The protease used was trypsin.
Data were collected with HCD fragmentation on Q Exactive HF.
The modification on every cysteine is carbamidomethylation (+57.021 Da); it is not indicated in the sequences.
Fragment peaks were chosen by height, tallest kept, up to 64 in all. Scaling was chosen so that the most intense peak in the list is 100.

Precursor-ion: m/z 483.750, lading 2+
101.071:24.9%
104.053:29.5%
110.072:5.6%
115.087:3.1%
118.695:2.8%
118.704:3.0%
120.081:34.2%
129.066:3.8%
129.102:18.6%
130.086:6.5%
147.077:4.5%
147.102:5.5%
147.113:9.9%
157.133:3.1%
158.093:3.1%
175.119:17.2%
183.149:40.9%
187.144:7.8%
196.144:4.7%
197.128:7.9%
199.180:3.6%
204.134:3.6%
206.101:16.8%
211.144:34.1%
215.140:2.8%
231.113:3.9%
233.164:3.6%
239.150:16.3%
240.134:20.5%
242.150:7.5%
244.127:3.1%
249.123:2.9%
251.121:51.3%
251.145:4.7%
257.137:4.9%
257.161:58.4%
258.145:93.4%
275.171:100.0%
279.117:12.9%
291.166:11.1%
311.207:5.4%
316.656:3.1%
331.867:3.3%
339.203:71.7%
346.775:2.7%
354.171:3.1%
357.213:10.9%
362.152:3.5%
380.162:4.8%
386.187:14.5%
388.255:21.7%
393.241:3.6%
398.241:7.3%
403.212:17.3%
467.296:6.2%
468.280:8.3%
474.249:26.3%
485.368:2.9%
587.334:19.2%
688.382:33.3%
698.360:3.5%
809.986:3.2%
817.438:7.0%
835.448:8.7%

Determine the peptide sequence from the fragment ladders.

The precursor's neutral mass is 965.485 Da, given m/z 483.750 and charge 2+.

The y ladder begins at 19.018 (water plus a proton) and is read from the C-terminus:
y1 175.119: +156.101 = R
y3 403.212: +228.093 = maybe D + L/I, or E + V, or M + P, or N + N; order not shown
y4 474.249: +71.037 = A
y5 587.334: +113.085 = L/I
y6 688.382: +101.048 = T
y7 835.448: +147.066 = F
Mass difference, last y ion to MH+: 131.04 = M

Stepping through the b ions from the N-terminus, beginning from a proton (1.007):
b2 279.117: +278.110 = maybe D + Y, or F + M; order not shown
b3 380.162: +101.045 = T

Sequence with mass gaps: MFTLA[228.093 Da]R. Mass does not tell L from I, so L stands for either.

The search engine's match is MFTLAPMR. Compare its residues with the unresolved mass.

228.093 Da is PM, whose residues add up to 228.093.
Its calculated mass is 965.483 Da, and the precursor gives 965.485.

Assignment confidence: confident, 99%
Identified fragments: 251.121 -> a2, 120.081 -> immonium F, 688.382 -> y6, 104.053 -> immonium M, 474.249 -> y4, 587.334 -> y5, 403.212 -> y3, 175.119 -> y1, 386.187 -> y3-17, 279.117 -> b2, 835.448 -> y7, 817.438 -> y7-18, 380.162 -> b3, 362.152 -> b3-18, 158.093 -> y1-17